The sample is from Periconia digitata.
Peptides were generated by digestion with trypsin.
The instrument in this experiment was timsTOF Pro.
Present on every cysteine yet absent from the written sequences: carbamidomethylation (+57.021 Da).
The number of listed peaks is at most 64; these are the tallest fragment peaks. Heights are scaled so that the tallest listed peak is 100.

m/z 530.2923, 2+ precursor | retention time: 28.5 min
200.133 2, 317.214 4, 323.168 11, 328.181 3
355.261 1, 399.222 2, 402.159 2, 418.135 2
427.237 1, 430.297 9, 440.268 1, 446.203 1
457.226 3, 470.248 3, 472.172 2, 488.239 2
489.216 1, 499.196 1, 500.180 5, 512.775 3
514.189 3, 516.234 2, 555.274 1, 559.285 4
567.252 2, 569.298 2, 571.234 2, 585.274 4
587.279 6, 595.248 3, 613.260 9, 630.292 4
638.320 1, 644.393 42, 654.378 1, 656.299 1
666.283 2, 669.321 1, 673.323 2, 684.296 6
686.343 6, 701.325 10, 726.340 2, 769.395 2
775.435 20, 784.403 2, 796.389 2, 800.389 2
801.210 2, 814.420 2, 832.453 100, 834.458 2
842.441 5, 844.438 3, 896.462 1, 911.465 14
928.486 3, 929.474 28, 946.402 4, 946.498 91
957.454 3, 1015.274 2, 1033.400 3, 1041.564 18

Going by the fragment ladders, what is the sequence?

From precursor m/z 530.2923 and charge 2+, the neutral mass comes to 1058.570 Da.

y ions, from the C-terminus, starting at water plus a proton (19.018):
y? 317.214: +298.196 = residues not identified by this step
y? 430.297: +113.083 = L/I
y? 644.393: +214.096 = a gap, perhaps D + V
y? 775.435: +131.042 = M
y? 832.453: +57.018 = G
y? 946.498: +114.045 = N
What is left from the last y ion to MH+: 113.08 = L/I

b series, reading in from the N-terminus, initial value a proton (1.007):
b? 630.292: +629.285 = residues not identified by this step
b? 814.420: +184.128 = a gap, perhaps A + L/I
Final b -> MH+ less water: 227.15 = a gap, perhaps A + R, or K + V, or L/I + N, or Q + V

b 814.420 plus y 317.214 differs from the neutral mass plus two protons by 71.05 = A

Together the steps give LNGM<gap 214.096>LA<gap 227.15>, with each open stretch written as its mass. L is written for L/I.

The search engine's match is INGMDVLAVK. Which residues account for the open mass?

- DV: calculated 214.095, observed 214.096
- VK: calculated 227.163, observed 227.15
Its calculated mass is 1058.579 Da, and the precursor gives 1058.570.

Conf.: 99%
Fragment matches:
y3: 317.214
y4: 430.297
y6: 644.393
y7: 775.435
y8: 832.453
y9: 946.498
b6: 630.292
b8: 814.420
y9-H2O: 928.486
y9-NH3: 929.474
b5-NH3: 514.189
b6-NH3: 613.260
b7-NH3: 726.340
b8-H2O: 796.389
b9-NH3: 896.462
int DVLA: 399.222
int NGMD: 418.135